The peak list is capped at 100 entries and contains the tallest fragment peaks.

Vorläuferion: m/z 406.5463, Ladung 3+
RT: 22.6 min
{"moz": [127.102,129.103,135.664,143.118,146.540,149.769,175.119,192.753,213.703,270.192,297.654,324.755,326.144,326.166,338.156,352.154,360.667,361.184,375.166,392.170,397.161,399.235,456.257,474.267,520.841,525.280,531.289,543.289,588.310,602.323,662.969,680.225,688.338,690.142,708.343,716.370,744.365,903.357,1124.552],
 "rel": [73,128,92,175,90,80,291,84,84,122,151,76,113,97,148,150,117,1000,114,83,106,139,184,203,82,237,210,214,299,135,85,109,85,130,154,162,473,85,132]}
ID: RLEGSSGGIGER (0.99)
Modified residues: none
Monoisotopic mass: 1216.6160 Da
Error: +0.9 ppm
Bonds covered: 9 of 11
Source protein: PAX3- and PAX7-binding protein 1 (PAXBP1, Q9Y5B6)
Taxon: Homo sapiens
Precursor neutral mass: 1216.617 Da
Termini: one end was not made by the enzyme
Marked peaks:
  175.119 y1
  361.184 y3
  474.267 y4
  531.289 y5
  588.310 y6
  270.192 b2
  399.235 b3
  456.257 b4
  543.289 b5
  744.365 b8
  525.280 b5-H2O
  716.370 a8

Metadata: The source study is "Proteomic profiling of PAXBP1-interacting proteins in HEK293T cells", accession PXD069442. Sample species: Homo sapiens. Experimental condition: strain: HEK293T; material: cells; extract: in-gel tryptic digest of gel slices. The enzyme used for digestion was trypsin. Instrument: Orbitrap Fusion, HCD.